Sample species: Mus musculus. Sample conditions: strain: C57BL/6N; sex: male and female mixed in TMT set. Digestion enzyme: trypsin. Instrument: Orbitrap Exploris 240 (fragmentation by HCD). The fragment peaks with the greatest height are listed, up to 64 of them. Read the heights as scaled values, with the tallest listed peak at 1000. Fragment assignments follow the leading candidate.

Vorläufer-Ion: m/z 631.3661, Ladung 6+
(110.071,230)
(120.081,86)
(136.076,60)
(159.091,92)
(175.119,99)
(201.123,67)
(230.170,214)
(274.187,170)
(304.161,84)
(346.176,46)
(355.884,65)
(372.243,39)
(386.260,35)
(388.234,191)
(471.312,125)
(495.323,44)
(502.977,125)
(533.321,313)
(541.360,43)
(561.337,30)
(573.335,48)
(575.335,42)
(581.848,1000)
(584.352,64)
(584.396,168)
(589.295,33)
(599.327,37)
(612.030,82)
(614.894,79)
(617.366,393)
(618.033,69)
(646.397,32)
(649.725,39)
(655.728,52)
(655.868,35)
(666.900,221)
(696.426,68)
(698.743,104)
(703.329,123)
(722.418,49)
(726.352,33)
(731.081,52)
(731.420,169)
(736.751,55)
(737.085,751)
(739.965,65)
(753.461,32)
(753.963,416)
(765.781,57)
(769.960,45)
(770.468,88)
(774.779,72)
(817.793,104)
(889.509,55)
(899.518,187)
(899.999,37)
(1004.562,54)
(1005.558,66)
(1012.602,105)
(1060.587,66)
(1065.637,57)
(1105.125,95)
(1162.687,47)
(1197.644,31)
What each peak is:
  175.119 y1+ +R
  274.187 y2+ +V
  1065.637 y7+
  533.321 y7++
  355.884 y7+++
  1162.687 y8+ +P
  581.848 y8++
  388.234 y8+++
  617.366 y9++ +A
  666.900 y10++ +V
  731.420 y11++ +E
  372.243 b2+ +[TMT6plex]-AA
  471.312 b3+ +V
  584.396 b4+ +L
  899.518 b6+ +WE
  1012.602 b7+ +L
  575.335 b8++ +H
  753.963 b9++ +K[TMT6plex]
  502.977 b9+++
  584.352 b11+++ +PF
  618.033 b12+++ +T
  655.728 b13+++ +I
  698.743 b14+++ +E
  1105.125 b15++ +D
  737.085 b15+++
  774.779 b16+++ +I
  817.793 b17+++ +E
  573.335 y8-NH3++
  722.418 y11-H2O++
  346.176 int PFT
  495.323 int HK[TMT6plex]
  703.329 int PFTIED
  889.509 int PPK[TMT6plex]AHE
  110.071 imm(H)
  120.081 imm(F)
  159.091 imm(W)
  230.170 tag ion
Assignment: [TMT6plex]-AAVLWELHK[TMT6plex]PFTIEDIEVAPPK[TMT6plex]AHEVR (near certain, 99%)
Elemental formula: C168[13C]12H283N40[15N]3O45 | Theoretical neutral mass: 3782.1492 Da | Mass error: +1.0 ppm | Matched intensity: 82% | Backbone bonds with an ion: 19 of 26 | Protein match: Alcohol dehydrogenase 1 (Adh1, P00329) | Protein positions: 12-38